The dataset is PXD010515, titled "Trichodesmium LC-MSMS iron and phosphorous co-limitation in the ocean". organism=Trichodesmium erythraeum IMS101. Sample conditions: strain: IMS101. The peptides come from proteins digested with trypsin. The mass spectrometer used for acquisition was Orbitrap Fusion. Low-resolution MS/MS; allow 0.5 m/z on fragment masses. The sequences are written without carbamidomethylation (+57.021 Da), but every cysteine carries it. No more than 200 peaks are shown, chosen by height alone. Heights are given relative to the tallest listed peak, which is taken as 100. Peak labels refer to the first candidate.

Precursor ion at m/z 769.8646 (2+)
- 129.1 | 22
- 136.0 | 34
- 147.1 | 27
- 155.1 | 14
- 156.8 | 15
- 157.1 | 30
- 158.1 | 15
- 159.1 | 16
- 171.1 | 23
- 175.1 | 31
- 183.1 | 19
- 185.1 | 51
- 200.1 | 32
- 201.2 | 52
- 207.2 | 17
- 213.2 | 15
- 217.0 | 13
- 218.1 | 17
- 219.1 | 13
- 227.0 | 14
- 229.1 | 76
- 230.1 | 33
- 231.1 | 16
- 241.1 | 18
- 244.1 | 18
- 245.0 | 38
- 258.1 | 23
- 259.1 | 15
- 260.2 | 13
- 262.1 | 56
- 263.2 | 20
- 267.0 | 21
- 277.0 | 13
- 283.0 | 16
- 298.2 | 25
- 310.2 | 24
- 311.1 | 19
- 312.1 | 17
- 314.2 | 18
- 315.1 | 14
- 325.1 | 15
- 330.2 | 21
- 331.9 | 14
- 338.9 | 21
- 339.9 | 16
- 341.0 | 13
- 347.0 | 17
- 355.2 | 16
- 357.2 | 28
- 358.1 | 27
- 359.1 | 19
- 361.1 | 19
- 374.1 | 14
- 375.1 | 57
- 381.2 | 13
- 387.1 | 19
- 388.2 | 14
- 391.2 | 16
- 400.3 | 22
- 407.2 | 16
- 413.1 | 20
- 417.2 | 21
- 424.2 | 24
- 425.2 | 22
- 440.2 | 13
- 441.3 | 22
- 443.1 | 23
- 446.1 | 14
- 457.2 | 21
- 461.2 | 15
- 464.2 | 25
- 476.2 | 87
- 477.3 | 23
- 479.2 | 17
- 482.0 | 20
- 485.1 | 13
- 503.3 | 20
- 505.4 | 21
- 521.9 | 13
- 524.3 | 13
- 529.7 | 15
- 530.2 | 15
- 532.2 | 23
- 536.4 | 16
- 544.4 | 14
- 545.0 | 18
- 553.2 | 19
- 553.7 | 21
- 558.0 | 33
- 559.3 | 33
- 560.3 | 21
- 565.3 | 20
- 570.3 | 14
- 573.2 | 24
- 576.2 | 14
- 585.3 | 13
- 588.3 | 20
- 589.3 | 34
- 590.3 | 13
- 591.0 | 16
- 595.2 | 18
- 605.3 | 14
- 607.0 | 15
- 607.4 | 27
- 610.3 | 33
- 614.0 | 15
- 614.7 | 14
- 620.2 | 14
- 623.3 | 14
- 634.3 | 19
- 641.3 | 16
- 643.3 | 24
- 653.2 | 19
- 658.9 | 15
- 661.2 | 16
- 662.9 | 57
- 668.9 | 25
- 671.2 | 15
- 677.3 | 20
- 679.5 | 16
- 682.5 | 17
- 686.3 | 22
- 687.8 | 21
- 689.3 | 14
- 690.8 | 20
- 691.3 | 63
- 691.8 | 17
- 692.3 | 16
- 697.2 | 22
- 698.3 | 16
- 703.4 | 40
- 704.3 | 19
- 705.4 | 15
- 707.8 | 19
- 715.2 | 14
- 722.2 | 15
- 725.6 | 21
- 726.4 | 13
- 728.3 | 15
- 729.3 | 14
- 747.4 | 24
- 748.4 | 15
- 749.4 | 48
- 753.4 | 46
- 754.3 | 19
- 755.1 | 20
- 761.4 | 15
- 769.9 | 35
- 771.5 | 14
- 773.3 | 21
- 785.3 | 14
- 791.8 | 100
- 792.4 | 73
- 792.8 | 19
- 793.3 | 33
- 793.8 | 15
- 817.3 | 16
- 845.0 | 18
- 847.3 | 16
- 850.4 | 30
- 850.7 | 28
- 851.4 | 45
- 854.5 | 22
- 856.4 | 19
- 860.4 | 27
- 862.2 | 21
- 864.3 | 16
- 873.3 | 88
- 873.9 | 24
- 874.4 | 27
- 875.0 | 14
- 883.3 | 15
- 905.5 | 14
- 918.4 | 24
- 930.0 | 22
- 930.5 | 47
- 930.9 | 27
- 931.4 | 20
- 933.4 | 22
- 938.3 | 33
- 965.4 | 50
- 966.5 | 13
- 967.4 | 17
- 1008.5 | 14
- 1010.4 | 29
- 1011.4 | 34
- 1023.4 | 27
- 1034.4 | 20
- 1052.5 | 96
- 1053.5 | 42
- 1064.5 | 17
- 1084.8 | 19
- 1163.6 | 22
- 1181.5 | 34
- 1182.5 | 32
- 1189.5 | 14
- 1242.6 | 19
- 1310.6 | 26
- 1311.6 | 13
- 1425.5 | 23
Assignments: 1052.5 (y9) | 476.2 (y4) | 229.1 (b2) | 375.1 (y3) | 262.1 (y2) | 201.2 (a2) | 965.4 (y8) | 1053.5 (y9 iso1) | 703.4 (y6) | 1181.5 (y10) | 589.3 (y5) | 850.4 (y7) | 357.2 (y3-H2O) | 147.1 (y1) | 1310.6 (y11) | 477.3 (y4 iso1) | 330.2 (a3) | 704.3 (y6 iso1) | 671.2 (b6-H2O) | 689.3 (b6) | 1311.6 (y11 iso1) | 966.5 (y8 iso1) | 590.3 (y5 iso1)
Ranked matches:
#1 LDEESDFNLTLDK, 0.99
Error: -0.1 ppm | Intensity explained: 18% | Cleavages seen: 11 of 12 | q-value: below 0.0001 | Protein's organism: Trichodesmium erythraeum | Neutral mass: 1537.715 Da